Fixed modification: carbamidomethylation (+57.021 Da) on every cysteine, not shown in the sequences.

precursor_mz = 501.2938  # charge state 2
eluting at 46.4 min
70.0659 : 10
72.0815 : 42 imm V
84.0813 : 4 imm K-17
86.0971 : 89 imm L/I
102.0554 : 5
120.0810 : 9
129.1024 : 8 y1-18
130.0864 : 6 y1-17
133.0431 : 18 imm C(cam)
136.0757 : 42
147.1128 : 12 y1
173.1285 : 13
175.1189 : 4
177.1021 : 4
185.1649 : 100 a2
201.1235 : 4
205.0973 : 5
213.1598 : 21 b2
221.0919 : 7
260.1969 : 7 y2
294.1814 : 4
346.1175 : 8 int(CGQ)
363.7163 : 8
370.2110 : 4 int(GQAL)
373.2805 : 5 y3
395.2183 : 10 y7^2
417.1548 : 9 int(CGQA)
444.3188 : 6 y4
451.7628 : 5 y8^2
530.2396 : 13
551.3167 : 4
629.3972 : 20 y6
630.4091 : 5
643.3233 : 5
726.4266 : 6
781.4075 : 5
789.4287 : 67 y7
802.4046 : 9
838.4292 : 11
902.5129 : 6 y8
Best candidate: VICGQALIK
Chance of being right: 99%
Theoretical neutral mass: 1000.5739 Da | Precursor error: -0.9 ppm | Intensity explained: 72% | Cleavages seen: 7 of 8 | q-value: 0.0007 | Residues the ladder does not order: G4-Q5

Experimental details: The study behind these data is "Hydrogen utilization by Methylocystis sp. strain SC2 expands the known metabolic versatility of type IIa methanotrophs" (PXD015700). Biological source: Methylocystis hydrogenophila. Sample conditions: strain: SC2; material: cells. Digestion was done with trypsin. Instrument = Q Exactive.